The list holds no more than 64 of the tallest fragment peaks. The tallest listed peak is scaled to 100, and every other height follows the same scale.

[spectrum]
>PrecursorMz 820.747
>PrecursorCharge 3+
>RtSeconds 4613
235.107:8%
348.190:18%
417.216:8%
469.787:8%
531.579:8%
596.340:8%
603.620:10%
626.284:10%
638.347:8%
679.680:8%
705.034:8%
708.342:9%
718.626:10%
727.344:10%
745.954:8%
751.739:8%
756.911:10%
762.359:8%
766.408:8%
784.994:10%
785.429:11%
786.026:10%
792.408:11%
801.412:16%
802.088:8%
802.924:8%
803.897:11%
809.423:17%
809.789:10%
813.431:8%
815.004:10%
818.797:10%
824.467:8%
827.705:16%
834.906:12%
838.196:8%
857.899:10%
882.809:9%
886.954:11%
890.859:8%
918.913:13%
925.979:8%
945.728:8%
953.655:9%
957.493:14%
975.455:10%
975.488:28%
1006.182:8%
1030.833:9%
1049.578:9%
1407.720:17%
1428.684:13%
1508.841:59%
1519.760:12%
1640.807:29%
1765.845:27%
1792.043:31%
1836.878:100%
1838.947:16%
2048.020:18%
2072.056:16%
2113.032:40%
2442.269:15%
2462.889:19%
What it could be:
* SFIYIAVM[+15.9949]NYLPIM[+15.9949]EFSHPR (80%)
* other (20%)
Peak annotations:
- 235.107: b2
- 348.190: b3
- 975.488: y16++
- 1519.760: y12
- 1765.845: y14
- 1836.878: y15
- 2113.032: y17

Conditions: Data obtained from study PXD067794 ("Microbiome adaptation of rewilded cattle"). Source organism: Bos taurus. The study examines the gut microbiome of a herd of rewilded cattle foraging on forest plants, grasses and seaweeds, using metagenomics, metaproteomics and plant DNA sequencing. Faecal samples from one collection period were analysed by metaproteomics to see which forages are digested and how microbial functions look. The sample: material: feces; setting: rewilded free-ranging herd, forest and coastal foraging; extract: microbial cell protein, in-gel tryptic digest. Digestion: trypsin. MS/MS acquired on timsTOF Pro.